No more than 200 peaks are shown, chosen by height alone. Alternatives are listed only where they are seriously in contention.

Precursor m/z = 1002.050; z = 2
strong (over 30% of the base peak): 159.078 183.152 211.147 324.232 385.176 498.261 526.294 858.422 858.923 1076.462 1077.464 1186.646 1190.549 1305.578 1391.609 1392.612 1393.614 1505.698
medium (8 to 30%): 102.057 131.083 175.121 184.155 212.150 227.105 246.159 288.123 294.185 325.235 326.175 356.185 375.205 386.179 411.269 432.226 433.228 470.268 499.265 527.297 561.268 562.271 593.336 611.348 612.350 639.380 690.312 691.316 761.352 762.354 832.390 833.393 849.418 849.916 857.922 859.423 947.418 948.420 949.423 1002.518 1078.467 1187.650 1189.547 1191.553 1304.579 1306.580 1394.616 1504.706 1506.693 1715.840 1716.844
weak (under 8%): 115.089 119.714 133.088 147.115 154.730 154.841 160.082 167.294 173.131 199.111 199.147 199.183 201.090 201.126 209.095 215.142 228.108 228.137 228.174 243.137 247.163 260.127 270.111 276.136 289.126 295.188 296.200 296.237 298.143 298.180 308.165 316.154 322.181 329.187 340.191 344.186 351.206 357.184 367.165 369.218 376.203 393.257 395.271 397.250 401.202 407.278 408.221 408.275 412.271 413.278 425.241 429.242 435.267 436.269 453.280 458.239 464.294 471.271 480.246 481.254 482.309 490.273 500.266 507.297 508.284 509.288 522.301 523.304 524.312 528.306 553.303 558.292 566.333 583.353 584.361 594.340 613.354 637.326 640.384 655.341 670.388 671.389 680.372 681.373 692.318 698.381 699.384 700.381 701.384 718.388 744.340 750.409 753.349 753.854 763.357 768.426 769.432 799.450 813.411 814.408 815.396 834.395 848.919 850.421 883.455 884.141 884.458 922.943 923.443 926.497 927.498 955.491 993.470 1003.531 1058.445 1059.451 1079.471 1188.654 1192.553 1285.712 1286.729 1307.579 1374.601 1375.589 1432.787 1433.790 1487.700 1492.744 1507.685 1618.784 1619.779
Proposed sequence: ELTVQFVPTIEANTIEAK
Confidence in the match: highly likely
Modifications: none
Elemental formula: C90H147N21O30
Matched intensity: 6%
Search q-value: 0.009
From protein: Phosphate/phosphite/phosphonate ABC transporter substrate-binding protein (RAK27_02665, A0AAW9JMC6)
Position in protein: 40-57
Species: Carnobacterium maltaromaticum
Labelled peaks:
- a1, 102.057
- y1, 147.115
- y2-NH3, 201.126
- a2, 215.142
- b2, 243.137
- b3-H2O, 326.175
- y3-H2O, 329.187
- b3, 344.186
- b4-H2O, 425.241
- b5-H2O, 553.303
- b6-H2O, 700.381
- b6-H2O iso1, 701.384
- b6, 718.388
- b7-H2O, 799.450
- y11, 1186.646
- y11 iso1, 1187.650
- y11 iso2, 1188.654
- y12, 1285.712
- y13, 1432.787
- y13 iso1, 1433.790

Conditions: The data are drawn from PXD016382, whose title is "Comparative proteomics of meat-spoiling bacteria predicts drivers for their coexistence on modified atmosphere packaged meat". Conditions of this sample: material: bacterial cells; medium: meat simulation medium; time: exponential growth phase. Protein cleavage by trypsin. Tandem mass spectra were obtained on Q Exactive HF-X by means of HCD fragmentation.